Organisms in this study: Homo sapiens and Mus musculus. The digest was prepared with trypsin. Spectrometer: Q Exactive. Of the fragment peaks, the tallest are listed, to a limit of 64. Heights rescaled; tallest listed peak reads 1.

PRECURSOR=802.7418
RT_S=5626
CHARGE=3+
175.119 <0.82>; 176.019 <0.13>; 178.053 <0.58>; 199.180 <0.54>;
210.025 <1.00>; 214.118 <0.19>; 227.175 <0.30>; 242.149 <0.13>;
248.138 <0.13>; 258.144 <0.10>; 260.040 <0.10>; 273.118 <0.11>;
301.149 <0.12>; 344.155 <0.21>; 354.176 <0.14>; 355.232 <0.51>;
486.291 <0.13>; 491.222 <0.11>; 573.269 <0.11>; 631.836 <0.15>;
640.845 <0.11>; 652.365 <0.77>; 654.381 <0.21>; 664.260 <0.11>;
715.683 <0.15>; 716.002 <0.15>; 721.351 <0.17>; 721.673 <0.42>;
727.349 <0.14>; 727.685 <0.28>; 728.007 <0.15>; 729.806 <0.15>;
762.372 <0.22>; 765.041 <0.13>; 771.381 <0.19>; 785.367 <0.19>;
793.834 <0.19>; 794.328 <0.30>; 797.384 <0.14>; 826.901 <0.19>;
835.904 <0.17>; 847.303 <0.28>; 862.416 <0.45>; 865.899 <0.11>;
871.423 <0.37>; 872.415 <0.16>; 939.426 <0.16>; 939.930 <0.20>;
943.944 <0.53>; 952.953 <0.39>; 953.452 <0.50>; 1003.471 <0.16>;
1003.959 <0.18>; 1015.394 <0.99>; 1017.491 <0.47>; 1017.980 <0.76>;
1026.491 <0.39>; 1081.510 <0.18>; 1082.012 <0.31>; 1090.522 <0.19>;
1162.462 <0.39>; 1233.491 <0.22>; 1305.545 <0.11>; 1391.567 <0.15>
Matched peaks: 175.119: y1, 199.180: a2, 227.175: b2, 242.149: int(LQ), 273.118: y2-NH3, 355.232: b3, 631.836: y12-H2O 2+, 640.845: y12 2+, 727.349: y19 3+, 727.685: y19 3+ 13C, 762.372: y14-H2O 2+, 765.041: y20 3+, 771.381: y14 2+, 826.901: y15-H2O 2+, 835.904: y15 2+, 862.416: y16-H2O 2+, 871.423: y16 2+, 943.944: y17-H2O 2+, 952.953: y17 2+, 953.452: y17 2+ 13C, 1017.491: y18-H2O 2+, 1017.980: y18-NH3 2+, 1026.491: y18 2+, 1081.510: y19-H2O 2+, 1082.012: y19-NH3 2+, 1090.522: y19 2+
Peptide matches:
  LLQFYAETC[+57.0215]PAPERGGAVRDR [90%]
Modifications: carbamidomethylation on C9 | Theoretical neutral mass: 2405.1910 Da | Error: +5.2 ppm | Intensity explained: 48% | Cleavages seen: 9 of 20 | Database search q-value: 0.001 | Measured neutral mass: 2405.204 Da